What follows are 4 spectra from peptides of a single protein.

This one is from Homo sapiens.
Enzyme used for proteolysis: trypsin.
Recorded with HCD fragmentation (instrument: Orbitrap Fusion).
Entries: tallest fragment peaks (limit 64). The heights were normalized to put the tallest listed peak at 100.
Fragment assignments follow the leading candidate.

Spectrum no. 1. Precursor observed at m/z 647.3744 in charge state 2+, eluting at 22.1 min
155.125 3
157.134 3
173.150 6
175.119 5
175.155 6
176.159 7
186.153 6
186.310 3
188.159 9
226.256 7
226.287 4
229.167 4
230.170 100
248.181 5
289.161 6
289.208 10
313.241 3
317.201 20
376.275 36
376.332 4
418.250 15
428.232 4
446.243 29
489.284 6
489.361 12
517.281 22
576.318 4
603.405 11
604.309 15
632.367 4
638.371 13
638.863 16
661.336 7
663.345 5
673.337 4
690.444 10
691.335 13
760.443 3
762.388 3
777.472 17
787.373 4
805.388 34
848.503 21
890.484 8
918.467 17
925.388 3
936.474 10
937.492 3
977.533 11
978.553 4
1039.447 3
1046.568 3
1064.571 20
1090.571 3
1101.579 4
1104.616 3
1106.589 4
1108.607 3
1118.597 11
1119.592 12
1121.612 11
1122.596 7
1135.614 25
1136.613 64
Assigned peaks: {"intact tag": 230.170, "a1": 289.208, "b1": 317.201, "y1": 376.275, "a2": 418.250, "b2-H2O": 428.232, "b2": 446.243, "y7^2": 489.284, "y2": 489.361, "b3": 517.281, "a4": 576.318, "y3": 603.405, "b4": 604.309, "p-H2O^2": 638.371, "p-NH3^2": 638.863, "a5": 663.345, "b5-H2O": 673.337, "y4": 690.444, "b5": 691.335, "y5-NH3": 760.443, "y5": 777.472, "b6-H2O": 787.373, "b6": 805.388, "y6": 848.503, "b7": 918.467, "y7": 977.533}
Rank 1: (+229.16)-SEASSNLK(+229.16)
How sure: 0.99

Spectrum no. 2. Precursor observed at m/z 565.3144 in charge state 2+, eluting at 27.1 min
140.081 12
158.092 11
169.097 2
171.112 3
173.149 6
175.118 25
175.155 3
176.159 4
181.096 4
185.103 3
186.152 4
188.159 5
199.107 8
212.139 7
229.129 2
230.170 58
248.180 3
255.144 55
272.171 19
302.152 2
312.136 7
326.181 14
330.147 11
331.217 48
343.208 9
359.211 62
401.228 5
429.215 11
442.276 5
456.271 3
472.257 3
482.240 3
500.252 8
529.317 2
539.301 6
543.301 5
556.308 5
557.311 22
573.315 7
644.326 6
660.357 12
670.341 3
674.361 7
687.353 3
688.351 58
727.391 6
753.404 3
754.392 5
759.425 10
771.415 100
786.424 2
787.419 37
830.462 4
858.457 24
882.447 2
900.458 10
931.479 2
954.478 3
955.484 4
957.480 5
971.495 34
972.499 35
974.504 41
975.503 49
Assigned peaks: {"y1-NH3": 158.092, "internal AP": 169.097, "internal VA": 171.112, "y1": 175.118, "internal PT-H2O": 181.096, "internal PT": 199.107, "intact tag": 230.170, "y2-NH3": 255.144, "y2": 272.171, "internal MVA": 302.152, "internal PTM-H2O": 312.136, "y3-NH3": 326.181, "internal PTM": 330.147, "a1": 331.217, "y3": 343.208, "b1": 359.211, "internal PTMV": 429.215, "y4": 442.276, "internal PTMVA": 500.252, "a3": 529.317, "b3-H2O": 539.301, "p-H2O^2": 556.308, "b3": 557.311, "y5": 573.315, "a4": 660.357, "b4-H2O": 670.341, "y6": 674.361, "b4": 688.351, "y7-H2O": 753.404, "y7-NH3": 754.392, "a5": 759.425, "y7": 771.415, "b5": 787.419, "a6": 830.462, "b6": 858.457}
Rank 1: (+229.16)-EPTMVAPR
How sure: 0.99

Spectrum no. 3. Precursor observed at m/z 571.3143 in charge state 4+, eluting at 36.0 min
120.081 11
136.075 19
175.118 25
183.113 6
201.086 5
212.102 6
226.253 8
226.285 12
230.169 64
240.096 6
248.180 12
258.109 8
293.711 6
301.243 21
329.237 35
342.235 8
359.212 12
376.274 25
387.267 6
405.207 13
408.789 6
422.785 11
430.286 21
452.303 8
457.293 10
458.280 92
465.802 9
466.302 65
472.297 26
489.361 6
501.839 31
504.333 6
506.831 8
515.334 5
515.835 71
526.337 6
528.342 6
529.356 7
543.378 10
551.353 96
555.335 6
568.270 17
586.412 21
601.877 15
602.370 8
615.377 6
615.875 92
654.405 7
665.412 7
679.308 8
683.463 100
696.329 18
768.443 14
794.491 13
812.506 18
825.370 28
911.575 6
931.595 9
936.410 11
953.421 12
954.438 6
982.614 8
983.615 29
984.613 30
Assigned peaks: {"immonium Y": 136.075, "y1": 175.118, "internal AE": 201.086, "intact tag": 230.169, "internal QE-H2O": 240.096, "internal QE": 258.109, "b3^2": 387.267, "y3": 405.207, "b4^2": 422.785, "b5-H2O^2": 457.293, "b5^2": 466.302, "b6-H2O^2": 506.831, "b6^2": 515.835, "b7^2": 551.353, "y4": 568.270, "b8^2": 615.875, "b9^2": 665.412, "y5-NH3": 679.308, "y5": 696.329, "y6": 825.370, "b5": 931.595, "y7-NH3": 936.410, "y7": 953.421}
Rank 1: (+229.16)-K(+229.16)VSASVAEVQEQYTER
How sure: 0.99

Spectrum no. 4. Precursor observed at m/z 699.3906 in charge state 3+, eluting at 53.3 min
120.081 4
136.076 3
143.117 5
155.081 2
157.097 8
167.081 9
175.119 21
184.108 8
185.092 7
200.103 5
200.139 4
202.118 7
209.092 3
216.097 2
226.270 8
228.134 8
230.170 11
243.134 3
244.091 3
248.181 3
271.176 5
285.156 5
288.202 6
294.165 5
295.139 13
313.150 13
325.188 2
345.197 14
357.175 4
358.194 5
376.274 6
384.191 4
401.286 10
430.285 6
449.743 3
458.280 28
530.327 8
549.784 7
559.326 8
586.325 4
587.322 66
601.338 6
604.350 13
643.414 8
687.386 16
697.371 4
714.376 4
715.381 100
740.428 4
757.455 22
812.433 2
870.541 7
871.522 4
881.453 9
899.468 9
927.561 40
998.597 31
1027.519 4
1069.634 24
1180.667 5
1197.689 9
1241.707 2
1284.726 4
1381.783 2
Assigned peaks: {"internal PS-CO": 157.097, "internal PS-H2O": 167.081, "y1": 175.119, "internal PS": 185.092, "internal QA": 200.103, "internal IN-CO": 200.139, "internal SQ": 216.097, "internal IN": 228.134, "intact tag": 230.170, "internal LE": 243.134, "y2-NH3": 271.176, "internal GIN": 285.156, "y2": 288.202, "internal QPS-H2O": 295.139, "internal QPS": 313.150, "b1": 345.197, "internal NLE": 357.175, "y3": 401.286, "a2": 430.285, "b2": 458.280, "y4": 530.327, "a3": 559.326, "b3": 587.322, "y5": 643.414, "a4": 687.386, "b4-H2O": 697.371, "b4": 715.381, "y6-NH3": 740.428, "y6": 757.455, "b5": 812.433, "y7": 870.541, "b6-H2O": 881.453, "b6": 899.468, "y8": 927.561, "y9": 998.597, "b7": 1027.519, "y10": 1069.634, "y11-NH3": 1180.667, "y11": 1197.689, "y12": 1284.726, "y13": 1381.783}
Rank 1: (+229.16)-DLEQPSQAAGINLEIIR
How sure: 0.99

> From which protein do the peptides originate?
Inverted formin-2 (INF2, Q27J81).

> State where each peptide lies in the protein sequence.
EPTMVAPR (615-622), DLEQPSQAAGINLEIIR (821-837), SEASSNLK (838-845), KVSASVAEVQEQYTER (853-868).

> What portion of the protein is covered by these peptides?
4% (49 of 1249 residues).